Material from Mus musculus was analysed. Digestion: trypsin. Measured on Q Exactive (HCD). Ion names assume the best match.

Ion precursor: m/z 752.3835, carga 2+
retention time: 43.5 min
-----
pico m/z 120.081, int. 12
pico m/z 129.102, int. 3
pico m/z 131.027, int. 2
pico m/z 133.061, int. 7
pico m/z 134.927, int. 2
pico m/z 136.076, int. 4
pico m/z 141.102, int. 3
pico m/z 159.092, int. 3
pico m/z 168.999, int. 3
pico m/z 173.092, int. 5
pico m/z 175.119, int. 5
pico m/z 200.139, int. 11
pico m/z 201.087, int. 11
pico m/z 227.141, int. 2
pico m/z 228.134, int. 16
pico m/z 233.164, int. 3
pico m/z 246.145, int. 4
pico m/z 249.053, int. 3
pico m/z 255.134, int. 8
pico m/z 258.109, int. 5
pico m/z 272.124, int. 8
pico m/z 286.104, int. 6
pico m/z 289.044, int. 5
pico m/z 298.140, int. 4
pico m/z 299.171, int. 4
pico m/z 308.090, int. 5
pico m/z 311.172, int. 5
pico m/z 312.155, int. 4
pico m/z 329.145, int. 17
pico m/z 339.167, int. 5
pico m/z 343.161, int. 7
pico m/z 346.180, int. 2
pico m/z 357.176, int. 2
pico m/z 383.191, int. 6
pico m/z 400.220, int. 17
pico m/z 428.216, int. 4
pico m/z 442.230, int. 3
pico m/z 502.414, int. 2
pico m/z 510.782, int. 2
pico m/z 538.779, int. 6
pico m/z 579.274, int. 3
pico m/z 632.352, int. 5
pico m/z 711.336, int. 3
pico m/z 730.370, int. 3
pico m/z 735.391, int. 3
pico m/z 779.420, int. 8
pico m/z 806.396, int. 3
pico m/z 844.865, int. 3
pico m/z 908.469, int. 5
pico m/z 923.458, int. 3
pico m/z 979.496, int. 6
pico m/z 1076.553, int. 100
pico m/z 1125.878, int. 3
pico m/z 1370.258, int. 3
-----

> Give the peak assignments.
F immonium 120.08; W immonium 159.09; a2 173.09; y1 175.12; b2 201.09; int(AGV) 228.13; int(EAG) 258.11; b3 272.12; int(PAE) 298.14; b4 329.15; int(EAGV) 357.18; a5 400.22; b5 428.22; y9(2+) 538.78; y5 632.35; y6 779.42; y7 908.47; y8 979.50; y9 1076.55

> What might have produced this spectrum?
AEAGVPAEFGIWTR, probability 99%

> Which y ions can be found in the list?
y1, y5, y6, y7, y8 and y9.

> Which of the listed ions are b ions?
b2, b3, b4 and b5.

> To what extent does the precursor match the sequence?
With a calculated m/z of 752.3832, the error comes to +0.4 ppm.